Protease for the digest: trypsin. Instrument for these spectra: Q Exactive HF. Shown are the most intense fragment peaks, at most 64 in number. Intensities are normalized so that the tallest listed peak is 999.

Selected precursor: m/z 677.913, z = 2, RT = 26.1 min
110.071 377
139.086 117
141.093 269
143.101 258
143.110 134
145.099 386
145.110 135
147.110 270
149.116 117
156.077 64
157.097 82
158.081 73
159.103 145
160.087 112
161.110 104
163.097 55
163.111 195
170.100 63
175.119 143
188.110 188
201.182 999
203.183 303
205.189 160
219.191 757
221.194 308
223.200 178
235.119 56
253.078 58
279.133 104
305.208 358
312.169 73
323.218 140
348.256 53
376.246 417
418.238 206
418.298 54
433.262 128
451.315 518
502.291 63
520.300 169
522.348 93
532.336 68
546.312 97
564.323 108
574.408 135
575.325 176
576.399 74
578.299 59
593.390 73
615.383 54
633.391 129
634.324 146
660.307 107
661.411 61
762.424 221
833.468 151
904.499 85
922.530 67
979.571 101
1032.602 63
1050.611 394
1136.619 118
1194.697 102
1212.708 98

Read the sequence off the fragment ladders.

For precursor m/z 677.913 and charge 2+: neutral mass 1353.811 Da.

y ions, from the C-terminus, starting at water plus a proton (19.018):
y1 451.315: +432.297 = K(+304.21)
y2 522.348: +71.033 = A
y3 593.390: +71.042 = A
y ion 922.530: +329.140 = an open gap
Beyond the last y ion, up to the whole peptide (MH+): 432.29 = an open gap

b series, N-terminal residue first, counted from a proton (1.007):
b1 376.246: +375.239 = A with the terminal +304.21
b2 433.262: +57.016 = G
b3 520.300: +87.038 = S
b4 633.391: +113.091 = L/I
b5 762.424: +129.033 = E
b6 833.468: +71.044 = A
b7 904.499: +71.031 = A
Step from the last b ion to MH+ less water: 432.31 = K(+304.21)

Peptide: [iTRAQ8plex]-AGSLEAAK[iTRAQ8plex] | calculated mass: 1353.808 Da. The steps do not tell L from I, so the letters chosen there are not shown by the ladders.

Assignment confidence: 99%
Fragment ions: 348.26 [a1+]; 376.25 [b1+]; 433.26 [b2+]; 451.32 [y1+]; 502.29 [b3-H2O+]; 520.30 [b3+]; 522.35 [y2+]; 593.39 [y3+]; 615.38 [b4-H2O+]; 633.39 [b4+]; 762.42 [b5+]; 833.47 [b6+]; 904.50 [b7+]; 922.53 [y6+]; 979.57 [y7+]